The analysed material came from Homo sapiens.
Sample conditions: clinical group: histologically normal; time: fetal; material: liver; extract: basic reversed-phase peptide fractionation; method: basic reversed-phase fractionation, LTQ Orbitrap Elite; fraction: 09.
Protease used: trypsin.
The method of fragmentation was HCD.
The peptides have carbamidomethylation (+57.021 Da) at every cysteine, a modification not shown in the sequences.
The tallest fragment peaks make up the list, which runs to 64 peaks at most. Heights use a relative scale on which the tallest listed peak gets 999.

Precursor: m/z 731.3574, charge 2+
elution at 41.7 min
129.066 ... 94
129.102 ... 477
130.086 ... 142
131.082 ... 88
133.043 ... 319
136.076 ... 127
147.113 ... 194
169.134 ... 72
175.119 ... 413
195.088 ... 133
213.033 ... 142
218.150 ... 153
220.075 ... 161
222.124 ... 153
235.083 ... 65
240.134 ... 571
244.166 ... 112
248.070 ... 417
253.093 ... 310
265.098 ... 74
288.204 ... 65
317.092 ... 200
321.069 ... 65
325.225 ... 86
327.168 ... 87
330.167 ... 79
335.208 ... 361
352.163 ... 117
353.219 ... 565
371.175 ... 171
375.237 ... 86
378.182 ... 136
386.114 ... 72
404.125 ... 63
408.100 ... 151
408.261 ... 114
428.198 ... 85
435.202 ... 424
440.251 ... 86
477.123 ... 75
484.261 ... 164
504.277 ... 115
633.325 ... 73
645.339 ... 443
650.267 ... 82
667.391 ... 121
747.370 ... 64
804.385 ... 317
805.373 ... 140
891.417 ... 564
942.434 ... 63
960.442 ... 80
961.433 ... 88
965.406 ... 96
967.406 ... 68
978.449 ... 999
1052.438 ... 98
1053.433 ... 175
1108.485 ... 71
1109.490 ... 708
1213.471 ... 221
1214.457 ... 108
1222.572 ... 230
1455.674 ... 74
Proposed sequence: (-17.03)-QKLMSSGNEESLR
P(correct): 0.99
Calculated monoisotopic mass: 1460.6929 Da; Precursor mass error: +5.0 ppm; Cleavages seen: 11 of 12; Protein: Carnitine O-palmitoyltransferase 2, mitochondrial (CPT2, P23786); Protein's organism: Homo sapiens
Assignments: 175.119 is y1+; 222.124 is b2-H2O+; 240.134 is b2+; 288.204 is y2+; 325.225 is a3+; 330.167 is ESL internal; 335.208 is b3-H2O+; 353.219 is b3+; 375.237 is y3+; 484.261 is b4+; 504.277 is y4+; 633.325 is y5+; 747.370 is y6+; 804.385 is y7+; 891.417 is y8+; 960.442 is y9-H2O+; 978.449 is y9+; 1109.490 is y10+; 1222.572 is y11+